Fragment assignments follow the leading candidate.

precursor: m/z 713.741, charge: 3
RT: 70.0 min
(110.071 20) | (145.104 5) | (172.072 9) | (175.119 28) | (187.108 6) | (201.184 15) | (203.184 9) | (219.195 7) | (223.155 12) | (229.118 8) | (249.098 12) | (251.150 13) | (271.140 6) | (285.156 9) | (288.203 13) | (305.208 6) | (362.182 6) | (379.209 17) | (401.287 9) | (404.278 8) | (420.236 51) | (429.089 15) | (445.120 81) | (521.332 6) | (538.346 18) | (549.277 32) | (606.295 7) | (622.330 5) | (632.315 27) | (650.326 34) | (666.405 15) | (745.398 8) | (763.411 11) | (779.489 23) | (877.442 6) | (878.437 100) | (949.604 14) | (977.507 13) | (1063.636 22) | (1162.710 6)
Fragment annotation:
- 110.071: imm H
- 172.072: internal NG
- 175.119: y1
- 223.155: internal HI-CO
- 229.118: internal LD
- 251.150: internal HI
- 271.140: internal VNG
- 285.156: internal NGL
- 288.203: y2
- 305.208: whole tag
- 379.209: internal LQH
- 401.287: y3
- 420.236: b1
- 538.346: y4
- 549.277: b2
- 622.330: a3
- 632.315: b3-H2O
- 650.326: b3
- 666.405: y5
- 745.398: b4-H2O
- 763.411: b4
- 779.489: y6
- 878.437: b5
- 977.507: b6
- 1063.636: y9
- 1162.710: y10
Possible sequences:
#1 [+304.2054]-DETLDVVNGLLQHILR	99%
PTMs: an iTRAQ 8-plex tag on the N-terminus | Chemical formula: C87[13C]7H159N26[15N]O29 | Theoretical neutral mass: 2138.2002 Da | Share of listed intensity explained: 72% | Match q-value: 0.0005 | Neutral mass: 2138.201 Da | Order taken from the database: N8-L10

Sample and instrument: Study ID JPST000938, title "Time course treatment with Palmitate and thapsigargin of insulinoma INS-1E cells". Organism of origin: Rattus rattus. Sample details: material: INS-1E insulinoma cells; strain: INS-1E. Proteins were subjected to digestion with trypsin. MS instrument: LTQ Orbitrap Velos | fragmentation: HCD.